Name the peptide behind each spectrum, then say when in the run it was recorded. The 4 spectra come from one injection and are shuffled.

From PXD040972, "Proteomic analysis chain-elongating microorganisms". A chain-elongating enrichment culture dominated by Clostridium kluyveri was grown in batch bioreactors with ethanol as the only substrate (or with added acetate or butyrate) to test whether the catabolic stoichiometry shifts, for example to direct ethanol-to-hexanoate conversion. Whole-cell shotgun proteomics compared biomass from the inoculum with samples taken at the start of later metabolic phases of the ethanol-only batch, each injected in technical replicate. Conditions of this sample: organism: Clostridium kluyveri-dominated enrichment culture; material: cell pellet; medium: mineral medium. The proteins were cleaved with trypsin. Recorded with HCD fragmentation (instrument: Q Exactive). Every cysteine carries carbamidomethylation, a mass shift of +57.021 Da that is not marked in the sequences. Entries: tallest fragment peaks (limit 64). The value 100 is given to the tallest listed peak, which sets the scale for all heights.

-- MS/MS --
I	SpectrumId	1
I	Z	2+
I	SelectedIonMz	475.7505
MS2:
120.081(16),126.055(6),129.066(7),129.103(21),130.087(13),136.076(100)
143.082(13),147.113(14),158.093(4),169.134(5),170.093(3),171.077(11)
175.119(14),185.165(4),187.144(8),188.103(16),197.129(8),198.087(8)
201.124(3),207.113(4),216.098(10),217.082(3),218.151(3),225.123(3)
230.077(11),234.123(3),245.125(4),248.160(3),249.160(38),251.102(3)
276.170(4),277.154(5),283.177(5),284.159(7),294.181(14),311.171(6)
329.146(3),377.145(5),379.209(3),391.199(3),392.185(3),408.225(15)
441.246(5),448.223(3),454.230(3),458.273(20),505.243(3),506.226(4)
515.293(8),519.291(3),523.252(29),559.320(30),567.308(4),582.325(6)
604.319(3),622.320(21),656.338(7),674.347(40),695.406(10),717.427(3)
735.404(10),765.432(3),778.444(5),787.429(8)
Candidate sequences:
- NTLVN[Deamidated]NFK (fairly confident)
Peak labels:
ion	m/z
imm(F)	120.081
y1-H2O	129.103
y1-NH3	130.087
y1	147.113
a2	188.103
b2-H2O	198.087
b2	216.098
y2-H2O	276.170
y2-NH3	277.154
y2	294.181
b3-H2O	311.171
internal-VN[Deamidated]N	329.146
internal-N[Deamidated]NF	377.145
y3-NH3	391.199
y3	408.225
y4-H2O	505.243
y4-NH3	506.226
y4	523.252
y5	622.320
y6	735.404
RT (min): 32.1

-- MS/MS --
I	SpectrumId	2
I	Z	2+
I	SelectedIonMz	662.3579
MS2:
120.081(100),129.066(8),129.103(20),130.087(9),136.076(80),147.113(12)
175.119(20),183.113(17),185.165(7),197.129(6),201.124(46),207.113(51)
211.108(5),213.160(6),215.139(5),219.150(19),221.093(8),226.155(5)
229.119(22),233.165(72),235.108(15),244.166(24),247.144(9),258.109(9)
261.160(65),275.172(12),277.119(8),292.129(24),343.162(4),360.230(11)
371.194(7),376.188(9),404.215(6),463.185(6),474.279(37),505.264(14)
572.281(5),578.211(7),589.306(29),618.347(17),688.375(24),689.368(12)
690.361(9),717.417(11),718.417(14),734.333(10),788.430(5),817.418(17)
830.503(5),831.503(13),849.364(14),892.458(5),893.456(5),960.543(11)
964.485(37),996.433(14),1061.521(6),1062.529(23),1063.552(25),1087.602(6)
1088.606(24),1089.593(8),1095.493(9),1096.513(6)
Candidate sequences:
- FLVFEVN[Deamidated]GNKR (confident)
Peak labels:
ion	m/z
imm(F)	120.081
y1	175.119
a2	233.165
b2	261.160
b3	360.230
internal-VFE	376.188
y4	474.279
y5-NH3	572.281
y5	589.306
y6	688.375
y7	817.418
y8	964.485
y9	1063.552
RT (min): 69.6

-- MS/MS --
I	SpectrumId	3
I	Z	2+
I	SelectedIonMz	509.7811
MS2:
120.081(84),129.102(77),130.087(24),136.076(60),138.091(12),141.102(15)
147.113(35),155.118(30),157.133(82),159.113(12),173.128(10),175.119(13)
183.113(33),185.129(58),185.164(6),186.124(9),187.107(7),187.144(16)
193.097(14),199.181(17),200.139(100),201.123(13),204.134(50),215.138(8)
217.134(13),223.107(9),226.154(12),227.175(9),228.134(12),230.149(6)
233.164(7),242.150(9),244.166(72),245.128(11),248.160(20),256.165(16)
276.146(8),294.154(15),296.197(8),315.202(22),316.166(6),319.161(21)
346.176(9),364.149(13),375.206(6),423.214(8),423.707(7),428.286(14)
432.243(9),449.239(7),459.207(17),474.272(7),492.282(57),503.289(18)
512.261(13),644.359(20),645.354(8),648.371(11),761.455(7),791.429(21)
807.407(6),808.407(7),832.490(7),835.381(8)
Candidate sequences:
- NLFTN[Deamidated]IAPK (confident)
Peak labels:
ion	m/z
imm(F)	120.081
y1-H2O	129.102
y1-NH3	130.087
y1	147.113
a2	200.139
y2-H2O	226.154
b2	228.134
y2	244.166
y3	315.202
internal-FTN[Deamidated]	364.149
b3	375.206
y4	428.286
y6	644.359
y7	791.429
RT (min): 79.2

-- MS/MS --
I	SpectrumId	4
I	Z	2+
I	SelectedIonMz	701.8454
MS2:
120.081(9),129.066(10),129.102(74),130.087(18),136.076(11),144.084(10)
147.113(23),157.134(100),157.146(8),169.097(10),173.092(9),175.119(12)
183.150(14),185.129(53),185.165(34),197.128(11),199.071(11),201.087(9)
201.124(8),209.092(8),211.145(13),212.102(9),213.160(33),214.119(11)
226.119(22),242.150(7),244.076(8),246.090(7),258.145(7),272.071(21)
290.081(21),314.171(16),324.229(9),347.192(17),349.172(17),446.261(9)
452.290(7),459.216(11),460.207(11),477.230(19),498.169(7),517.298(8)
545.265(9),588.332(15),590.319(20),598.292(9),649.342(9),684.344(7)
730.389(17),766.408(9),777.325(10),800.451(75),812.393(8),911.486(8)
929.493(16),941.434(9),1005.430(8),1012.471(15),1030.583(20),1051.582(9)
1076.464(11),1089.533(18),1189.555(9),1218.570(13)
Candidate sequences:
- ALECEPLLQSDK (confident)
Peak labels:
ion	m/z
y1-H2O	129.102
y1-NH3	130.087
y1	147.113
a2	157.134
internal-PL-CO	183.150
b2	185.129
internal-PL	211.145
internal-LQ	242.150
internal-EC-H2O	272.071
internal-EC	290.081
b3	314.171
internal-PLL	324.229
y3	349.172
internal-PLLQ	452.290
y4-H2O	459.216
y4-NH3	460.207
y4	477.230
y9 2+	545.265
y5	590.319
y7	800.451
y8-H2O	911.486
y8	929.493
y9	1089.533
y10	1218.570
RT (min): 52.9